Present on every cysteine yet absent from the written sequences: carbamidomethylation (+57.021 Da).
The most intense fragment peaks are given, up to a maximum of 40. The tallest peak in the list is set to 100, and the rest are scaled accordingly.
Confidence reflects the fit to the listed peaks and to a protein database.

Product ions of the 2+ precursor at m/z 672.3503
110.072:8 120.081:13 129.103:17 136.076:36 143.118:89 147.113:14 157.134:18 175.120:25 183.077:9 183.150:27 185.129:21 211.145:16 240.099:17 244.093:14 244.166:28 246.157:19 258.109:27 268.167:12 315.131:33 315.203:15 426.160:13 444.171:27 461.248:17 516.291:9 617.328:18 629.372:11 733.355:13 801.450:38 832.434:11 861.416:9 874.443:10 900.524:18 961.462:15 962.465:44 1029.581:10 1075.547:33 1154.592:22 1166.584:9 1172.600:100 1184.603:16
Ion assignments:
129.10  y1-H2O
147.11  y1
183.08  b2-H2O
240.10  b3-H2O
244.09  internal GGE
244.17  y2
258.11  b3
315.13  b4
315.20  y3
426.16  b5-H2O
444.17  b5
801.45  y9
900.52  y10
Candidate sequences:
  (+27.99)-ATGGEVGASSALAPK, 0.65
  AT(+27.99)GGEVGASSALAPK, 0.25
The doubt is over which residue is modified.
Protein match: 60S ribosomal protein L12 (SMACR_04007, A0A8S8ZKE5) | Position in protein: 17-31 | Taxon: Sordaria macrospora | Observed mass: 1342.686 Da

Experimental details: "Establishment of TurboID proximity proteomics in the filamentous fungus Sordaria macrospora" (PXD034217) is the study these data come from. Organism: Sordaria macrospora. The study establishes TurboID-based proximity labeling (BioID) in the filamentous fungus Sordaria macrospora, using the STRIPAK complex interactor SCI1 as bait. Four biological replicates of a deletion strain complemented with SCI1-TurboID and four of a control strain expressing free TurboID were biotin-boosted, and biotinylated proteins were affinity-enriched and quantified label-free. The sample: material: mycelium; medium: Sordaria Westergaard's medium with 50 nM biotin and 40 mg/L arginine; time: 4 days growth; treatment: biotin boost 10 µM, 30 min; extract: biotin affinity purification (Strep-Tactin). Proteins were subjected to digestion with trypsin. The instrument used was Q Exactive HF. Where isotope peaks gave a fragment's charge, it was converted to its singly charged m/z.